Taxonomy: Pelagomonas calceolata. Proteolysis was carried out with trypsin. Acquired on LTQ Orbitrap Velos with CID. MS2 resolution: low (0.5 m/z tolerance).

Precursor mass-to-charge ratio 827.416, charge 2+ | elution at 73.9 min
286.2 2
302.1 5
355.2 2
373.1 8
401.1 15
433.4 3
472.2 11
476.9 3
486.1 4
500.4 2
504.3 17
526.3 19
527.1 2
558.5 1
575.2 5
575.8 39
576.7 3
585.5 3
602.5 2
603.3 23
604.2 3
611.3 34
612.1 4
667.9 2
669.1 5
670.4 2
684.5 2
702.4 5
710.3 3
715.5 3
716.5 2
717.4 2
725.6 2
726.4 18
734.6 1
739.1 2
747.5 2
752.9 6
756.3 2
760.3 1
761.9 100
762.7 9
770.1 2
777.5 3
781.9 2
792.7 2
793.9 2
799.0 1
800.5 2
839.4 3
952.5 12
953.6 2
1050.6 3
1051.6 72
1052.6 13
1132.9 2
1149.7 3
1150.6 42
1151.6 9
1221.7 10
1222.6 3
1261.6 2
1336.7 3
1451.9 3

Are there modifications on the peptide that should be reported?
Yes, the peptide is modified: a TMT 6/10/11-plex tag on the N-terminus.

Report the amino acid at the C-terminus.
L/I (leucine or isoleucine).

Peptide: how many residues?
It has 13 residues.

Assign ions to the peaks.
504.3: y5+
603.3: y6+
702.4: y7+
710.3: b4+
839.4: b5+
952.5: b6+
1051.6: b7+
1150.6: b8+
1221.7: b9+
1336.7: b10+
1451.9: b11+
585.5: y6-H2O+
684.5: y7-H2O+
604.2: y6+ M+1
953.6: b6+ M+1
1052.6: b7+ M+1
1151.6: b8+ M+1
1222.6: b9+ M+1

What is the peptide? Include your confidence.
[TMT6plex]-YGMEELVVADDAL
P(correct): 99%

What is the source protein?
Uncharacterized protein (PCAL00307_LOCUS20775, A0A7S4A6I8), residues 169 to 181.

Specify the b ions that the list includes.
b4, b5, b6, b7, b8, b9, b10 and b11.

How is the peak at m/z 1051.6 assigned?
You are looking at b7+ at m/z 1051.6, which corresponds to the first 7 residues (YGMEELV), charge 1+.